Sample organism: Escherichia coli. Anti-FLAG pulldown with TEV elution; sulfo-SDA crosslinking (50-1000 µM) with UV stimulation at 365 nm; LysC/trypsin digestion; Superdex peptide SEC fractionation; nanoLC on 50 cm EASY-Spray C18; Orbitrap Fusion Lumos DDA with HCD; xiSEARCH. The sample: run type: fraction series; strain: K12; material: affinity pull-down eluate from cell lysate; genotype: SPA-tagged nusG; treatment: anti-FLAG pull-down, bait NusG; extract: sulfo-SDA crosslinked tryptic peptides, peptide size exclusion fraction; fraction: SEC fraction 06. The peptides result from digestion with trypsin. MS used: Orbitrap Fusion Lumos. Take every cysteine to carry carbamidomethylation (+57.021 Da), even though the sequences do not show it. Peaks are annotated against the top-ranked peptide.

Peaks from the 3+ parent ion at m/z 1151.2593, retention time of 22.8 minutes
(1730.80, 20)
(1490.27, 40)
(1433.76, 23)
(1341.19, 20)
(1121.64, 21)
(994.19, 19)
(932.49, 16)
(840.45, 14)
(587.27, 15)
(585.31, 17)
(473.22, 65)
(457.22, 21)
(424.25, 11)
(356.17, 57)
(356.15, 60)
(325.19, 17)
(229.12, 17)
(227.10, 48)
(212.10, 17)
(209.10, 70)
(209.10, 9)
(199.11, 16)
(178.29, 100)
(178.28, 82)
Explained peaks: 473.22: y4, 587.27: y5 +N, 209.10: b2 +AH, 356.17: b3 +F, 457.22: b4 +T, 585.31: b5 +K, 1121.64: b10, 1341.19: b25++, 1490.27: b28++ +LAN, 229.12: y2-H2O, 199.11: int. PT, 212.10: int. PN, 227.10: int. PE, 325.19: int. PNI, 356.15: int. PEE, 424.25: int. PNIV
Assignment: AHFTKPNIVIKPNANSRPTGDTTGYLANPEEV 0.90
Modified residues: none
Molecular formula: C152H239N43O49
Calculated mass: 3450.7532 Da
Cleavages seen: 8 of 31
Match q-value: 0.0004
Organism: Escherichia coli
Observed mass: 3450.756 Da